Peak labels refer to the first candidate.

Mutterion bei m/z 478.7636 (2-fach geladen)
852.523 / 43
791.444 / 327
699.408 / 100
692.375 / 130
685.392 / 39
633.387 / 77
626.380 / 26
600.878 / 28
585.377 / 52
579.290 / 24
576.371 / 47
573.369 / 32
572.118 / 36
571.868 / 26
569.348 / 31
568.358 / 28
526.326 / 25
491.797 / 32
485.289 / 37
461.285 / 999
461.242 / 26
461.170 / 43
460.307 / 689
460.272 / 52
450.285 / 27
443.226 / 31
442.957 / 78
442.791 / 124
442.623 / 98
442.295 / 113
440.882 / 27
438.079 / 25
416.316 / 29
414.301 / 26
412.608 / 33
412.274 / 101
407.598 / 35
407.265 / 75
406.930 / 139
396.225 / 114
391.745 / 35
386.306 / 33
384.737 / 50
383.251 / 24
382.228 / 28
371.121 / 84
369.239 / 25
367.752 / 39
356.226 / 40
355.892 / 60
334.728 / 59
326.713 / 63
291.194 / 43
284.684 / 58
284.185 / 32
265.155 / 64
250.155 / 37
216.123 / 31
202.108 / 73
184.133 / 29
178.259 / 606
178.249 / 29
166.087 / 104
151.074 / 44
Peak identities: 166.087 y1; 265.155 y2; 396.225 b8++; 576.371 y5; 579.290 b6; 692.375 b7; 791.444 b8
Candidate peptides:
#1 DAHGVVIVF: fairly confident
Formula: C45H69N11O12
Calculated monoisotopic mass: 955.5127 Da
Mass error: -0.1 ppm
Species: Homo sapiens

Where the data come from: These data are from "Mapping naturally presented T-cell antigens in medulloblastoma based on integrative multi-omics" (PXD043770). Species: Homo sapiens. Protease digestion: not performed. Instrument and fragmentation method: Orbitrap Fusion Lumos, CID.